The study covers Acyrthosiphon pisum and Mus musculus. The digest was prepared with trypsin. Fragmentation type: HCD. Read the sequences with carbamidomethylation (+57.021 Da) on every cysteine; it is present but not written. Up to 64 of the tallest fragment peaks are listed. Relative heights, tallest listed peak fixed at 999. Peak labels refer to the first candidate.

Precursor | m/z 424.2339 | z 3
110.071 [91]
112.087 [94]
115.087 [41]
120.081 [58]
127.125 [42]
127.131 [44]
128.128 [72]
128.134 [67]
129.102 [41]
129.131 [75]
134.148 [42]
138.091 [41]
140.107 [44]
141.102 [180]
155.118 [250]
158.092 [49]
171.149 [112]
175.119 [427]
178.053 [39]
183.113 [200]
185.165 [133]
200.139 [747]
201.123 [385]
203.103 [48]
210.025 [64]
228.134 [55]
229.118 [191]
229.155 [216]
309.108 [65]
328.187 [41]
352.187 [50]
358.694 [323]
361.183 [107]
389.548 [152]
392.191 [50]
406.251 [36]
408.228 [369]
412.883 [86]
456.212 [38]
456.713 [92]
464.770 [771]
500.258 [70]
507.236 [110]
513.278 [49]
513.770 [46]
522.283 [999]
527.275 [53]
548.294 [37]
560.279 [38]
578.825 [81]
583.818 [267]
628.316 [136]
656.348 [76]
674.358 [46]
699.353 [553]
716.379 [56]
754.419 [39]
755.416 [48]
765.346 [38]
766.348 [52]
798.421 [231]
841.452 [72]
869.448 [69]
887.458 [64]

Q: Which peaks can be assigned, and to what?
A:
ion	m/z
y1	175.119
y3	361.183
y6	716.379
y6++	358.694
y7++	408.228
y8++	464.770
y9++	522.283
y10++	578.825
b2	228.134
y1-NH3	158.092
y4-NH3	500.258
y5-NH3	628.316
y6-NH3	699.353
y7-NH3	798.421
y9-H2O++	513.278
y9-NH3++	513.770
a2	200.139
int. ID-CO	201.123
int. ID	229.118
int. DLV	328.187
immonium R-NH3	112.087

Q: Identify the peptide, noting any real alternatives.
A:
  NIDLVAQRGER - 99%

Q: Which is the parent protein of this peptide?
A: Vesicle-associated membrane protein 7 (Vamp7, P70280, Mus musculus), residues 143 to 153.